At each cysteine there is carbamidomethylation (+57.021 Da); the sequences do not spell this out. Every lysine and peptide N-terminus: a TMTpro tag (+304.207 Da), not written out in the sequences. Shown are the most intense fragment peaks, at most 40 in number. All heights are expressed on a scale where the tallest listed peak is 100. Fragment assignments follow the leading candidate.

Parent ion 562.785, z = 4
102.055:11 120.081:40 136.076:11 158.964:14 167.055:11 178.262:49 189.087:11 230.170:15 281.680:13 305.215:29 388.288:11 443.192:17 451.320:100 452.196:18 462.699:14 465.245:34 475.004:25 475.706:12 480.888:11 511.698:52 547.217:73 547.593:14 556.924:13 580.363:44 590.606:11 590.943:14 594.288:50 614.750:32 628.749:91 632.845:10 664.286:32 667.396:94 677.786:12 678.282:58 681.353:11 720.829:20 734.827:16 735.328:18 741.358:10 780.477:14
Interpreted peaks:
451.320	y1
580.363	y2
667.396	y3
780.477	y4
465.245	b1
594.288	b2
741.358	b3
281.680	y2-H2O^2
681.353	y9-H2O^2
102.055	imm E
120.081	imm F
136.076	imm Y
305.215	intact tag
Proposed peptides:
* CEFQDAYVLLSEK, carrying a calcium ion in place of two protons (+37.947 Da) at an undetermined site (confidence 0.90)
Protein match: 60 kDa heat shock protein, mitochondrial (Hspd1, P63038)

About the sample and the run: Origin (species): Mus musculus. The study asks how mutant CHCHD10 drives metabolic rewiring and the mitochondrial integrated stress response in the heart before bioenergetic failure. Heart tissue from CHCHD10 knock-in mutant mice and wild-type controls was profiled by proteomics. The sample: material: heart. Digest: trypsin. The peptide ions were fragmented by HCD; the mass spectrometer was Orbitrap Fusion Lumos.